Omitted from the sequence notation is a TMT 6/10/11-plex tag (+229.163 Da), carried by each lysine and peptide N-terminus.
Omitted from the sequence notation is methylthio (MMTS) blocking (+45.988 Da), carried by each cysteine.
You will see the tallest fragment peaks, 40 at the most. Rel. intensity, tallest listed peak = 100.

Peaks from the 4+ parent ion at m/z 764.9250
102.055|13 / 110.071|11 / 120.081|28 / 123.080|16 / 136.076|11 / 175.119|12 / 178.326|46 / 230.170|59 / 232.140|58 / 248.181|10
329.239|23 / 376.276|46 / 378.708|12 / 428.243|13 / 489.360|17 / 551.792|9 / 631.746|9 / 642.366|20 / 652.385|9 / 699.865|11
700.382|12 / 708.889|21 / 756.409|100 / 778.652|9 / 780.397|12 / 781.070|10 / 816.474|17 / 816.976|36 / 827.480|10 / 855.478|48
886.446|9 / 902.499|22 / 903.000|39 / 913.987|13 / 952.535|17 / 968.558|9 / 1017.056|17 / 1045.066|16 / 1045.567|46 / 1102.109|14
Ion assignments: y1 = 175.119, y2 = 232.140, y13²⁺ = 816.474, y15²⁺ = 902.499, y18²⁺ = 1045.066, b1 = 329.239, b4 = 642.366, b5 = 756.409, b6 = 855.478, b7 = 968.558, a6 = 827.480, Imm-E = 102.055, Imm-F = 120.081, tag ion = 230.170, y15²⁺ iso1 = 903.000
Rank 1: VPSENVLGEVGDGFKVAVNILNN(deam)GR
Reliability: fairly confident, 85%
Alternative assignments: nothing close
PTMs: deamidation on N23 | Precursor mass error: +0.0 ppm | Matched intensity: 52% | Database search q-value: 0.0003 | Order not shown by the fragments: P2-E4, G8-V10, G11-D12, G13-N23

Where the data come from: The sample material stems from Mus musculus. Sample conditions: strain: C57BL/6J; material: quadriceps muscle; extract: TiO2 phosphopeptide enrichment (acetyl-lysine flow-through); sex: male; mixed groups: young, aged, aged + Corylin, pooled reference. Proteins were proteolysed with trypsin. Acquired on Orbitrap Fusion Lumos.